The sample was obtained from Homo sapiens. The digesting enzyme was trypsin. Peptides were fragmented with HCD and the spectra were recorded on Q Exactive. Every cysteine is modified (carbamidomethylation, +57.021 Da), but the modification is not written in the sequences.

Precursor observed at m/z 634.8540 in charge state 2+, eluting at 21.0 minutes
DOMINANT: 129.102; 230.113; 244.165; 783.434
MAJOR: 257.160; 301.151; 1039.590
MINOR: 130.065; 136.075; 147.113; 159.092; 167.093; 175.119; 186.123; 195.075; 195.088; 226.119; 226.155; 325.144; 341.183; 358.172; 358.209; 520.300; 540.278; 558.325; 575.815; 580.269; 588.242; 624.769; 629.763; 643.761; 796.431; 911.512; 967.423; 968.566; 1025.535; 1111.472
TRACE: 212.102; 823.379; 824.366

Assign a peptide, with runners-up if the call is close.
TQAGKPQSLNPK (confident, 99%)

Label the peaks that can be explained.
y1 = 147.113 | y2 = 244.165 | y3 = 358.209 | y5 = 558.325 | y7 = 783.434 | y10 = 1039.590 | y10++ = 520.300 | b2 = 230.113 | b3 = 301.151 | b4 = 358.172 | b10 = 1025.535 | y1-H2O = 129.102 | y2-H2O = 226.155 | y3-NH3 = 341.183 | y11-NH3++ = 575.815 | b2-H2O = 212.102 | int(GK) = 186.123 | int(PQ) = 226.119 | int(AGK) = 257.160 | int(PQSLN) = 540.278